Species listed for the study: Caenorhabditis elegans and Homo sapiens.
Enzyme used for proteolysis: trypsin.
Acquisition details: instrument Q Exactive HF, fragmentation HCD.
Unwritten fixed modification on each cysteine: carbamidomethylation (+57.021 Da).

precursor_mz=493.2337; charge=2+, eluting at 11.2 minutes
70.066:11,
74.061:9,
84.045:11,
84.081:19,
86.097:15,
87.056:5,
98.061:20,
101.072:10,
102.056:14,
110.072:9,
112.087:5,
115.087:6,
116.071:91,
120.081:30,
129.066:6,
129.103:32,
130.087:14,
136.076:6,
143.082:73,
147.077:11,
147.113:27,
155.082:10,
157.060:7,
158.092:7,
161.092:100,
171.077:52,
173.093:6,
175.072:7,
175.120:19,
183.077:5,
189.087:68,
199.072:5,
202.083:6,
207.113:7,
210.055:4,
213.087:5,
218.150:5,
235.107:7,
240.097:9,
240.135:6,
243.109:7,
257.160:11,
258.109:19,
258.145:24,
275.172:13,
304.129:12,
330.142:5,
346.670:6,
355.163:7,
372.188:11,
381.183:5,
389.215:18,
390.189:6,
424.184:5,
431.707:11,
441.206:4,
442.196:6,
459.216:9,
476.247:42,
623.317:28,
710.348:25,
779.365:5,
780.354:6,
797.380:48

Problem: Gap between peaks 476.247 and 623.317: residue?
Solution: They sit 147.070 apart, and that matches phenylalanine (F) (residue mass 147.068).

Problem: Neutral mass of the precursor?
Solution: First m/z − 1.00728, then × 2: 984.453 Da.

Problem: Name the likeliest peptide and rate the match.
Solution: STSSFSNQK, secure, 99%

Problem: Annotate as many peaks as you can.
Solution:
* 74.061 = immonium T
* 84.045 = immonium Q-NH3
* 84.081 = immonium K-NH3
* 87.056 = immonium N
* 101.072 = immonium Q
* 120.081 = immonium F
* 129.103 = y1-H2O
* 130.087 = y1-NH3
* 147.077 = SS-CO internal
* 147.113 = y1
* 157.060 = SS-H2O internal
* 161.092 = a2
* 171.077 = b2-H2O
* 175.072 = SS internal
* 189.087 = b2
* 202.083 = SN internal
* 207.113 = SF-CO internal
* 235.107 = SF internal
* 243.109 = NQ internal
* 257.160 = y2-H2O
* 258.109 = b3-H2O
* 258.145 = y2-NH3
* 275.172 = y2
* 330.142 = SNQ internal
* 346.670 = y6-H2O 2+
* 372.188 = y3-NH3
* 389.215 = y3
* 390.189 = y7-H2O 2+
* 441.206 = y8-NH3 2+
* 459.216 = y4-NH3
* 476.247 = y4
* 623.317 = y5
* 710.348 = y6
* 779.365 = y7-H2O
* 780.354 = y7-NH3
* 797.380 = y7

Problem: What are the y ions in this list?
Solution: y1, y2, y3, y4, y5, y6 and y7.